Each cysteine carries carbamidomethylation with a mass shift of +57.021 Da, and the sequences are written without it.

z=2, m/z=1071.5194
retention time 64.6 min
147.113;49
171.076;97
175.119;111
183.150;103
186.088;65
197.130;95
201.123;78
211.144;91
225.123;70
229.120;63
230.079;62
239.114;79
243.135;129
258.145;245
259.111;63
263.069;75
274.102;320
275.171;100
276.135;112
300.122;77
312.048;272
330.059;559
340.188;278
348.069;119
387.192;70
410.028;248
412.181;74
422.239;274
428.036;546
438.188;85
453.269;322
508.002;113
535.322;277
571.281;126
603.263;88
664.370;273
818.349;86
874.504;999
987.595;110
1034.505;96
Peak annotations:
  147.113 y(1)
  258.145 y(2)-NH3
  274.102 b(3)
  275.171 y(2)
  340.188 int PIE
  387.192 b(4)
  422.239 y(3)
  453.269 int LPIE
  535.322 y(4)
  664.370 y(5)
  874.504 y(7)
  987.595 y(8)
Call: SGELDM(ox)TYNQLPIELFQK
Confidence in the match: high, 90%
Alternative assignments: nothing close
Modifications: oxidation on M6; Formula: C95H148N22O32S; Precursor mass error: -5.1 ppm; Neutral mass: 2141.024 Da; Order not shown by the fragments: S1-E3, D5-Q10, P12-I13

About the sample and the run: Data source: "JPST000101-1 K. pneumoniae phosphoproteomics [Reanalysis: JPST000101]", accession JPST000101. Biological source: Klebsiella pneumoniae. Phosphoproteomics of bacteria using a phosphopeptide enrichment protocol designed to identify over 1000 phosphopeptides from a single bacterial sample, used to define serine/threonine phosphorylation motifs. Sample details: extract: phosphopeptide enrichment. Digested with trypsin. The instrument used was TripleTOF 5600.